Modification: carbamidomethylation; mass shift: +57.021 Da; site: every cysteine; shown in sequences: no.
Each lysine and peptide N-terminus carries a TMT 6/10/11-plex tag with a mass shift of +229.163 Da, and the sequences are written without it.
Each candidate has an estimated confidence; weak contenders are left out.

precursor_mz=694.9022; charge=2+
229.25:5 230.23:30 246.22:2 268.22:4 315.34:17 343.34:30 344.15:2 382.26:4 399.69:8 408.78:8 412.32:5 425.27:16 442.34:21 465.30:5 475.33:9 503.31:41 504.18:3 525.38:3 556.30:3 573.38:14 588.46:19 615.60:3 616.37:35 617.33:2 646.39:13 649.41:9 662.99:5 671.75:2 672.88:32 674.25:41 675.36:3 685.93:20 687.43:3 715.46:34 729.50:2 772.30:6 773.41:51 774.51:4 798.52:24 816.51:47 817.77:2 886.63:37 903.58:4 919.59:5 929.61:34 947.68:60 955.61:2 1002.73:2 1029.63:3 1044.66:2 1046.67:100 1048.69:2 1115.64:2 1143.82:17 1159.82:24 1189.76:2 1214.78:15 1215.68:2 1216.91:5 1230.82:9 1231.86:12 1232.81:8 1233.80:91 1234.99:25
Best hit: LCIVTMPVAR (firm, 99%)
PTMs: only the fixed ones
Chemical formula: C58[13C]4H110N15[15N]O15S2
Theoretical neutral mass: 1387.7883 Da
Explained intensity: 68%
Bond coverage: 9 of 9
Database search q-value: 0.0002
Source protein: Citrate lyase alpha chain (PAPYR_9652, A0ABQ8U7X2)
Order not fixed by the main ion series: none
Labelled peaks: [(246.22, "y2 +AR"), (442.34, "y4 +PV"), (573.38, "y5 +M"), (674.25, "y6 +T"), (773.41, "y7 +V"), (886.63, "y8 +I"), (1046.67, "y9 +C"), (343.34, "b1 +L"), (503.31, "b2 +C"), (616.37, "b3 +I"), (715.46, "b4 +V"), (816.51, "b5 +T"), (947.68, "b6 +M"), (1044.66, "b7 +P"), (1143.82, "b8 +V"), (1214.78, "b9 +A"), (229.25, "y2-17"), (425.27, "y4-17"), (556.30, "y5-17"), (1029.63, "y9-17"), (798.52, "b5-18"), (929.61, "b6-18"), (315.34, "a1"), (475.33, "a2"), (588.46, "a3"), (687.43, "a4"), (919.59, "a6"), (685.93, "prec-18^2"), (504.18, "b2+i"), (617.33, "b3+i"), (675.36, "y6+i"), (774.51, "y7+i"), (1215.68, "b9+i")]

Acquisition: The sample was obtained from Paratrimastix pyriformis. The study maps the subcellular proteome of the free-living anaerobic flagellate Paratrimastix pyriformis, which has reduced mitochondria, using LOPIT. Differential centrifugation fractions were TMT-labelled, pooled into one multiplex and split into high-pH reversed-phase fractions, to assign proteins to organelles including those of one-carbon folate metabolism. Conditions of this sample: material: cells; tmt channels: differential centrifugation subcellular fractions (LOPIT). Proteins were subjected to digestion with trypsin. Precursors were fragmented using CID; instrument: Orbitrap Fusion. The fragment scans are low resolution (about ±0.5 m/z).